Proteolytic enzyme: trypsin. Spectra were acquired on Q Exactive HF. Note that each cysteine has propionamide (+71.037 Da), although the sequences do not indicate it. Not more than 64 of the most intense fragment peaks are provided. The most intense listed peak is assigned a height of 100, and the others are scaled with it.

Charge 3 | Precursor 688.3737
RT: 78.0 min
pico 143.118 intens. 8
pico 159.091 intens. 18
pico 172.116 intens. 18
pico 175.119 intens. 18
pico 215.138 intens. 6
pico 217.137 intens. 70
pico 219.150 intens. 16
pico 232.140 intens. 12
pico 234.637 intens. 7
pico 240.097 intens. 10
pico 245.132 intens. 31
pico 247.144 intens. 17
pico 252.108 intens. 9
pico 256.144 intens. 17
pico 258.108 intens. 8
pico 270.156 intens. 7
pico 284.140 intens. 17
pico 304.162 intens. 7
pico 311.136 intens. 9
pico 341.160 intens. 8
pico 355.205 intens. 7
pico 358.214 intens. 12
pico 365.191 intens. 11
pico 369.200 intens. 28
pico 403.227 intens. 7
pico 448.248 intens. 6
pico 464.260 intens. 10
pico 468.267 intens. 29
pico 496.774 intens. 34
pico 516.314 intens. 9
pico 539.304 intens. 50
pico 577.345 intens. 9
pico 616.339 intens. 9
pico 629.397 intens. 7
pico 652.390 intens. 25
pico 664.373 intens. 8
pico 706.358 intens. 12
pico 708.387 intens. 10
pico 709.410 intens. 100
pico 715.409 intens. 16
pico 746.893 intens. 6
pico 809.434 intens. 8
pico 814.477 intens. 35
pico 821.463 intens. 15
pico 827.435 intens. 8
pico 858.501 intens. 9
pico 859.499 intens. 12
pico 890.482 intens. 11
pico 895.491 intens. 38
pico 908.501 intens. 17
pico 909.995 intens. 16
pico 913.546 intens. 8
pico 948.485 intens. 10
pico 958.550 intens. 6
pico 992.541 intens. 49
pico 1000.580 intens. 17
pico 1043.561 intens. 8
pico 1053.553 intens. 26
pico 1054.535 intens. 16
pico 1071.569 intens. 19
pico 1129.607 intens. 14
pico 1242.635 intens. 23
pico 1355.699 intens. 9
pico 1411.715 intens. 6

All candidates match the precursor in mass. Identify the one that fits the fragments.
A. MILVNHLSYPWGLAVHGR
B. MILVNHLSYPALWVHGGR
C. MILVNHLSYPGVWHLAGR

Candidate A: MILVNHLSYPWGLAVHGR.

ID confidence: 0.99
Fragment ions: imm. W 159.091, y1 175.119, a2 217.137, y2 232.140, y4^2 234.637, b2 245.132, internal NH 252.108, internal PW-CO 256.144, y5^2 270.156, internal PW 284.140, internal PWG 341.160, y7^2 355.205, b3 358.214, internal NHL 365.191, y3 369.200, y8^2 448.248, internal LVNH 464.260, y4 468.267, y9^2 496.774, y5 539.304, y6 652.390, b12^2 706.358, b6 708.387, y7 709.410, y13^2 746.893, b7 821.463, b8-H2O 890.482, y8 895.491, b8 908.501, y16^2 909.995, y9 992.541, b9-H2O 1053.553, b9-NH3 1054.535, b9 1071.569, y11 1242.635, b12 1411.715